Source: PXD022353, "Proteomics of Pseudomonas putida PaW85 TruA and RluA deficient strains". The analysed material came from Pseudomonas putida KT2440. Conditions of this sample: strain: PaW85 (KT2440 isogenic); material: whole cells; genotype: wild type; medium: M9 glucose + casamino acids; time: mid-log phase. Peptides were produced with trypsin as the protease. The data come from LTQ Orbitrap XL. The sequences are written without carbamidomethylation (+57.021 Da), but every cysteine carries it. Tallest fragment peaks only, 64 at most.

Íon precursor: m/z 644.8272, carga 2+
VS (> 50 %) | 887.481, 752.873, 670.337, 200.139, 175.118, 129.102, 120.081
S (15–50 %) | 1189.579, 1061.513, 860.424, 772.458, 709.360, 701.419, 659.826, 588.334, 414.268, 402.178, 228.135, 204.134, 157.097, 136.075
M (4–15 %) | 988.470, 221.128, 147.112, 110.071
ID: VGGGMDALSSPIGK
Match confidence: probable, 90%
Lower-ranked matches: none
Modified residues: none
Chemical formula: C54H93N15O19S
Calculated mass: 1287.6493 Da
Error: -7.3 ppm
Matched intensity: 34%
Observed mass: 1287.640 Da
Ion assignments: 129.102 (a2); 147.112 (y1); 157.097 (b2); 204.134 (y2); 402.178 (b5); 414.268 (y4); 588.334 (y6); 701.419 (y7); 772.458 (y8); 887.481 (y9); 1189.579 (y13)